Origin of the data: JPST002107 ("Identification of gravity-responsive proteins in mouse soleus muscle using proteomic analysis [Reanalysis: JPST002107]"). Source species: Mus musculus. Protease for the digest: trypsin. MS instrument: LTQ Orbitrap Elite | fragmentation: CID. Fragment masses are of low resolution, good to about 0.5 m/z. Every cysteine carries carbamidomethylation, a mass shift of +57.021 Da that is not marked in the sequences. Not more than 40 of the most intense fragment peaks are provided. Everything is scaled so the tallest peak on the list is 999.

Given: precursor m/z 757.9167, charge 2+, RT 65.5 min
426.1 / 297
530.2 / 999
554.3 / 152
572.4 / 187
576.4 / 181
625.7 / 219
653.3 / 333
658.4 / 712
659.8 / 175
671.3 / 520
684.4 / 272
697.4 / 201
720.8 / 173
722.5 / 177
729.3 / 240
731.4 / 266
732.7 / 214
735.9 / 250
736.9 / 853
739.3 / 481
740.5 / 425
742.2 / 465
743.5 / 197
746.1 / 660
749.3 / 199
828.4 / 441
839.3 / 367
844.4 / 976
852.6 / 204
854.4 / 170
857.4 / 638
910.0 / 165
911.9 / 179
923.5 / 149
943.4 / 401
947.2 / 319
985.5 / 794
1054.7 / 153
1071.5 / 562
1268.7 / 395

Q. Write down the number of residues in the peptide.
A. Residues: 14.

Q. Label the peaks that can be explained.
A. y5 (530.2), y6 (658.4), y7 (844.4), y8 (943.4), y9 (1071.5), b6 (572.4), b7 (671.3), b8 (857.4), b9 (985.5), b12 (1268.7), b13^2 (684.4), b5-18 (426.1), b6-18 (554.3), b7-18 (653.3)

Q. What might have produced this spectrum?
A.
  SGVTVQVWKPSVVE (0.99)

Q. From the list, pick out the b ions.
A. b6, b7, b8, b9, b12 and b13.